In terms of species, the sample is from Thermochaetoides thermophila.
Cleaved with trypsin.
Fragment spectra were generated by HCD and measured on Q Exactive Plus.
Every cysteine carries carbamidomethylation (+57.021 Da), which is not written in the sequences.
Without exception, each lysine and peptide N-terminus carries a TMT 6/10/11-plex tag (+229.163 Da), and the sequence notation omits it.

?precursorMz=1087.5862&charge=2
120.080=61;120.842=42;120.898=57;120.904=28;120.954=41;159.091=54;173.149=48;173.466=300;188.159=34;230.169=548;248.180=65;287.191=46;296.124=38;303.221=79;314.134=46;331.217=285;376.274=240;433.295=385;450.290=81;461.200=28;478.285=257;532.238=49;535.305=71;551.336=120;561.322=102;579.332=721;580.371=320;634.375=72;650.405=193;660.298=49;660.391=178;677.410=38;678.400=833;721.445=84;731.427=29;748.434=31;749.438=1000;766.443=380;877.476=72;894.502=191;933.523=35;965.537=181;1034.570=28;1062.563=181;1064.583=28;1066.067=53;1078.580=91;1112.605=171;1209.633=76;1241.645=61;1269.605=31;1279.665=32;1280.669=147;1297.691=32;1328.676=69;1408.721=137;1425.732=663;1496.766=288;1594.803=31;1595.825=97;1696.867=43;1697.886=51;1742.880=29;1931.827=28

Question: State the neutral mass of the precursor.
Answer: Neutral mass: 2173.158 Da; formula: (m/z − 1.00728) × 2.

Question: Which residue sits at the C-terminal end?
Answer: K = lysine.

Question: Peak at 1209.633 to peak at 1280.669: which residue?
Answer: Measured gap 71.036 versus residue mass 71.037: a match to alanine (A).

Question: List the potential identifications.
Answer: TFTVAPSEFAQWFGK
Reliability: confident, 99%

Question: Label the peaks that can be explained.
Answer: 120.080 = imm(F) | 159.091 = imm(W) | 230.169 = intact tag | 296.124 = internal PSE-H2O | 303.221 = a1 | 314.134 = internal PSE | 331.217 = b1 | 376.274 = y1 | 433.295 = y2 | 450.290 = a2 | 461.200 = internal PSEF | 478.285 = b2 | 532.238 = internal PSEFA | 551.336 = a3 | 561.322 = b3-H2O | 579.332 = b3 | 650.405 = a4 | 660.298 = internal PSEFAQ | 660.391 = b4-H2O | 678.400 = b4 | 721.445 = a5 | 731.427 = b5-H2O | 748.434 = y4-H2O | 749.438 = b5 | 766.443 = y4 | 877.476 = y5-NH3 | 894.502 = y5 | 933.523 = b7 | 965.537 = y6 | 1034.570 = a8 | 1062.563 = b8 | 1078.580 = prec-H2O^2 | 1112.605 = y7 | 1209.633 = b9 | 1241.645 = y8 | 1280.669 = b10 | 1328.676 = y9 | 1408.721 = b11 | 1425.732 = y10 | 1496.766 = y11 | 1594.803 = b12 | 1595.825 = y12

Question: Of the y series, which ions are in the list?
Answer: y1, y2, y4, y5, y6, y7, y8, y9, y10, y11 and y12.

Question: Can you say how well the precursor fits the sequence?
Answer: The theoretical value, m/z 1087.5880, yields a relative error of -1.6 ppm.

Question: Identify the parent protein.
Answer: D-arabinono-1,4-lactone oxidase (CTHT_0014270, G0S1N8, Chaetomium thermophilum), residues 468 to 482.

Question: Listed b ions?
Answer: b1, b2, b3, b4, b5, b7, b8, b9, b10, b11 and b12.